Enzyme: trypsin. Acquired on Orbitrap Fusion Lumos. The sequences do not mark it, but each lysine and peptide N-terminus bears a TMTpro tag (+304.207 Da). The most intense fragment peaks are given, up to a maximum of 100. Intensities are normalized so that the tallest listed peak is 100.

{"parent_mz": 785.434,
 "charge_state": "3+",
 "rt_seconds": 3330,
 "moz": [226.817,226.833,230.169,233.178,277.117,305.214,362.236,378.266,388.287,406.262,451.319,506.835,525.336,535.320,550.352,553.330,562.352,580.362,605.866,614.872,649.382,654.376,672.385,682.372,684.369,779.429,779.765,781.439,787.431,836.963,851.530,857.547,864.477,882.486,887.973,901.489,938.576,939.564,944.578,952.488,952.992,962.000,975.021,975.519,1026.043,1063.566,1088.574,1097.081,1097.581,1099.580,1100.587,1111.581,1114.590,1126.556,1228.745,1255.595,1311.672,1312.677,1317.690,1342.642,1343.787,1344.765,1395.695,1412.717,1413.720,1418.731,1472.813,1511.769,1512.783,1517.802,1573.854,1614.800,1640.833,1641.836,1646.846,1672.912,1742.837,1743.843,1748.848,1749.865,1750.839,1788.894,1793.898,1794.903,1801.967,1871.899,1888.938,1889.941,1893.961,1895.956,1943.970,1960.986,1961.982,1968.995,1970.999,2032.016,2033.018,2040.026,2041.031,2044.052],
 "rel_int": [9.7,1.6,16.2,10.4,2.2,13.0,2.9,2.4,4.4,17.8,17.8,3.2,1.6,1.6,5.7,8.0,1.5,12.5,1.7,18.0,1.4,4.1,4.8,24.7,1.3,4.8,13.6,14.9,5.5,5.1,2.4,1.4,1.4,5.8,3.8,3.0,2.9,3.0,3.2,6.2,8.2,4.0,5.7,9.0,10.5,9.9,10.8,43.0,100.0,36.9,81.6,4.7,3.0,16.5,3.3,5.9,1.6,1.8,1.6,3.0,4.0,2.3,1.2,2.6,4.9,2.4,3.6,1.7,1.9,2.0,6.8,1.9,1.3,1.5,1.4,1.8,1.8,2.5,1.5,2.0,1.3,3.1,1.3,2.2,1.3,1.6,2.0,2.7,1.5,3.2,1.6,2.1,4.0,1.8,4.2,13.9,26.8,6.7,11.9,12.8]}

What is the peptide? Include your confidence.
TFEVTEDESKEK 99%

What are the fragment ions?
682.372 b3; 614.872 y5²⁺; 451.319 y1; 406.262 b1; 1126.556 b7; 781.439 b4; 779.765 prec-NH3³⁺; 305.214 intact tag; 580.362 y2; 975.519 y11²⁺ isotope; 952.992 b11²⁺ isotope; 553.330 b2; 1573.854 y8; 952.488 b11²⁺; 1255.595 b8; 882.486 b5; 550.352 y4²⁺; 975.021 y11²⁺; 787.431 y8²⁺; 836.963 y9²⁺; 779.429 prec-H2O³⁺; 672.385 y6²⁺; 654.376 a3; 887.973 b10²⁺; 1472.813 y7; 1228.745 y5; 506.835 y3²⁺; 1342.642 b9; 901.489 y10²⁺; 378.266 a1; 1672.912 y9; 605.866 y5-H2O²⁺; 525.336 a2; 535.320 b2-H2O; 562.352 y2-H2O; 864.477 b5-H2O; 649.382 internal ESK; 1801.967 y10

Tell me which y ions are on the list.
y1, y2, y3, y4, y5, y6, y7, y8, y9, y10 and y11.